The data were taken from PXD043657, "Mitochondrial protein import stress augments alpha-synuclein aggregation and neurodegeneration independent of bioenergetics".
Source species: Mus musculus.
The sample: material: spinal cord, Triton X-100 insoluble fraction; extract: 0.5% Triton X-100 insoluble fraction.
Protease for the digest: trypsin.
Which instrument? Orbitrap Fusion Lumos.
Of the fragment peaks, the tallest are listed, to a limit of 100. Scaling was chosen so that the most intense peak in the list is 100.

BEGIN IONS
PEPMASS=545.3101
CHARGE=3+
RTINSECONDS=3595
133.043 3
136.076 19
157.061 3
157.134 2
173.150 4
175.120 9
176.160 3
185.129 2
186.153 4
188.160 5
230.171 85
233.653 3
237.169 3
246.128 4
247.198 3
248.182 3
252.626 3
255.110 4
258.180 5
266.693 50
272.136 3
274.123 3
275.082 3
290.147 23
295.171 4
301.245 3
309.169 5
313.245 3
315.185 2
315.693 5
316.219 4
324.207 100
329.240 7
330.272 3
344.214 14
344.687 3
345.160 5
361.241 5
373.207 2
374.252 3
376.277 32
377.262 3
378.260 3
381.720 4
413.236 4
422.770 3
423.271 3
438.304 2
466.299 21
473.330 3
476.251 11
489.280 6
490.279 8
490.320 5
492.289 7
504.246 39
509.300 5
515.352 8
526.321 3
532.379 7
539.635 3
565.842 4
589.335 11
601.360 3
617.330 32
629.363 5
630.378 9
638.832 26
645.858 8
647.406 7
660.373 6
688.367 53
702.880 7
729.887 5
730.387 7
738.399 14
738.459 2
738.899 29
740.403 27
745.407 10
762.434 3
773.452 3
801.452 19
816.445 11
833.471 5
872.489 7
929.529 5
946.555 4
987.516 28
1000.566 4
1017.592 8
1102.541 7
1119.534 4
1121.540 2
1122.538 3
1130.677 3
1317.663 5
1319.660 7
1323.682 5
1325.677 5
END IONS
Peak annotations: 376.277: y1 +K(+229.16) | 532.379: y2 +R | 266.693: y2(2+) | 647.406: y3 +D | 324.207: y3(2+) | 762.434: y4 +D | 381.720: y4(2+) | 833.471: y5 +A | 946.555: y6 +L | 1017.592: y7 +A | 509.300: y7(2+) | 1130.677: y8 +L | 565.842: y8(2+) | 645.858: y9(2+) +C(+57.02) | 344.214: b1 +(+229.16)-N | 504.246: b2 +C(+57.02) | 617.330: b3 +L | 688.367: b4 +A | 801.452: b5 +L | 872.489: b6 +A | 987.516: b7 +D | 1102.541: b8 +D | 515.352: y2-NH3 | 258.180: y2-NH3(2+) | 630.378: y3-NH3 | 315.693: y3-NH3(2+) | 745.407: y4-NH3 | 373.207: y4-NH3(2+) | 816.445: y5-NH3 | 929.529: y6-NH3 | 1000.566: y7-NH3 | 316.219: a1 | 476.251: a2 | 589.335: a3 | 660.373: a4 | 773.452: a5 | 539.635: precursor-NH3(3+) | 157.134: int LA-CO | 185.129: int LA | 246.128: int C(+57.02)L-CO | 272.136: int DR | 274.123: int C(+57.02)L | 345.160: int C(+57.02)LA | 133.043: imm. C(cam) | 230.171: tag ion
Best hit: (+229.16)-NC(+57.02)LALADDRK(+229.16) (prob. 0.99)
Elemental formula: C63[13C]8H122N18[15N]2O21S
Calculated mass: 1632.9023 Da
Mass error: +3.8 ppm
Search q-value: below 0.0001
Protein: Core histone macro-H2A.1 (Macroh2a1, Q9QZQ8)
Precursor neutral mass: 1632.908 Da